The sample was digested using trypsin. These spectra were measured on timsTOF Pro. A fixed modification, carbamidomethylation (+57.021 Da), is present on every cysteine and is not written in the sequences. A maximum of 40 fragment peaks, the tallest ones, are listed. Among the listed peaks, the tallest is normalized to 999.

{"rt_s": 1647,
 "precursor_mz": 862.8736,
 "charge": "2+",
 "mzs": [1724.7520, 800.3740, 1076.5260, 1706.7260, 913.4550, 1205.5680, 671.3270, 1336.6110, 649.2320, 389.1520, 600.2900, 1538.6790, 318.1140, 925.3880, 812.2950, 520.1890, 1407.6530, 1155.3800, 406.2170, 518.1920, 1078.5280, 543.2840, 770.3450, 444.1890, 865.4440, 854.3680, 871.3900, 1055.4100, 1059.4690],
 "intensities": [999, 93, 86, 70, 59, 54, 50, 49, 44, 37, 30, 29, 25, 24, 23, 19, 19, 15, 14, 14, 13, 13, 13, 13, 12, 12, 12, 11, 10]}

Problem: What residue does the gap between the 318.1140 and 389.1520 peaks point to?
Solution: They sit 71.0380 apart, and that matches alanine (A) (residue mass 71.0371).

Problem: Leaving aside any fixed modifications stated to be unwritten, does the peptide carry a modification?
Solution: None.

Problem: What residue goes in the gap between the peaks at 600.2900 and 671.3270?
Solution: That is a gap of 71.0370, so it matches alanine (A) (residue mass 71.0371).

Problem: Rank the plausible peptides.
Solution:
- ADMAMEYLEAGHAMGK (99%)

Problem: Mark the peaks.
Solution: 318.1140: b3, 389.1520: b4, 406.2170: y4, 520.1890: b5, 600.2900: y6, 649.2320: b6, 671.3270: y7, 800.3740: y8, 812.2950: b7, 854.3680: p-17(2+), 913.4550: y9, 925.3880: b8, 1076.5260: y10, 1205.5680: y11, 1336.6110: y12, 1407.6530: y13, 1538.6790: y14, 1724.7520: p